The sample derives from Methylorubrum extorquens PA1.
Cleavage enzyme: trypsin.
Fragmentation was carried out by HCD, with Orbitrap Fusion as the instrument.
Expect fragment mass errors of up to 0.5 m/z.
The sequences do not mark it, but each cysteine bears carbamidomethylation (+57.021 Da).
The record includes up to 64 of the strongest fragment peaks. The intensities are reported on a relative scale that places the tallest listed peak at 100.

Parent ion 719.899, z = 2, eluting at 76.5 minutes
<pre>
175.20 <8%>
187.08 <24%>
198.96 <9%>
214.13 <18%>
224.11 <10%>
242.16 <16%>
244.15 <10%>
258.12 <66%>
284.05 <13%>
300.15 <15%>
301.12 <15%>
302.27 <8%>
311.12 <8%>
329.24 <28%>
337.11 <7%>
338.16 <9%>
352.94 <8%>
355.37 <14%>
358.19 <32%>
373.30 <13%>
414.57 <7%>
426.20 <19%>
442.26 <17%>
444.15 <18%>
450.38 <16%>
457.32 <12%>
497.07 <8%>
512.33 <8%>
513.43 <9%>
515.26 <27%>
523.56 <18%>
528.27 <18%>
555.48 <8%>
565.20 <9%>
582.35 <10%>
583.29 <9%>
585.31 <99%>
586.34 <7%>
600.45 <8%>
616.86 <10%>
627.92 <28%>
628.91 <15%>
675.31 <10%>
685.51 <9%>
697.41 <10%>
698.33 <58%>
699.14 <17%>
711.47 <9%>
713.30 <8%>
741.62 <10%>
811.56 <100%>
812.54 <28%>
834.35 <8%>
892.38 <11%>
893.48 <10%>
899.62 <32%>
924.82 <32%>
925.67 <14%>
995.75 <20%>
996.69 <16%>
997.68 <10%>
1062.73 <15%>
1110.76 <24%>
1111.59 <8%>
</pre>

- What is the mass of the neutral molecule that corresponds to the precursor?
  (m/z − 1.00728) × 2 = 1437.783 Da.

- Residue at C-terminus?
  K, lysine.

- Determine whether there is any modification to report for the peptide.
  None to report.

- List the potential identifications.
  ADAADAILLGAVGGPK [confident]

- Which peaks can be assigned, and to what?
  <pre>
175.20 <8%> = ?
187.08 <24%> = b2
198.96 <9%> = ?
214.13 <18%> = ?
224.11 <10%> = ?
242.16 <16%> = ?
244.15 <10%> = y2
258.12 <66%> = b3
284.05 <13%> = ?
300.15 <15%> = ?
301.12 <15%> = y3 or a4
302.27 <8%> = ?
311.12 <8%> = b4-18
329.24 <28%> = b4
337.11 <7%> = ?
338.16 <9%> = ?
352.94 <8%> = ?
355.37 <14%> = ?
358.19 <32%> = y4
373.30 <13%> = ?
414.57 <7%> = ?
426.20 <19%> = b5-18
442.26 <17%> = ?
444.15 <18%> = b5
450.38 <16%> = ?
457.32 <12%> = y5
497.07 <8%> = b6-18
512.33 <8%> = ?
513.43 <9%> = ?
515.26 <27%> = b6
523.56 <18%> = ?
528.27 <18%> = y6
555.48 <8%> = ?
565.20 <9%> = ?
582.35 <10%> = ?
583.29 <9%> = ?
585.31 <99%> = y7
586.34 <7%> = y7 isotope
600.45 <8%> = a7
616.86 <10%> = ?
627.92 <28%> = ?
628.91 <15%> = ?
675.31 <10%> = ?
685.51 <9%> = ?
697.41 <10%> = ?
698.33 <58%> = y8
699.14 <17%> = y8 isotope
711.47 <9%> = ?
713.30 <8%> = ?
741.62 <10%> = ?
811.56 <100%> = y9
812.54 <28%> = y9 isotope
834.35 <8%> = ?
892.38 <11%> = ?
893.48 <10%> = ?
899.62 <32%> = ?
924.82 <32%> = y10
925.67 <14%> = y10 isotope
995.75 <20%> = y11
996.69 <16%> = y11 isotope
997.68 <10%> = ?
1062.73 <15%> = ?
1110.76 <24%> = y12
1111.59 <8%> = y12 isotope
</pre>

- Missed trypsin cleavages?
  None present.

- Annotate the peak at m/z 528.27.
  The ion y6 accounts for m/z 528.27: the last 6 residues (AVGGPK), charge 1+.

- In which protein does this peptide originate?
  3-isopropylmalate dehydrogenase (leuB, A0AAX3WA53), residues 64 to 79.

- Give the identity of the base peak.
  What appears at m/z 811.56 is y9, namely the last 9 residues (LLGAVGGPK), charge 1+.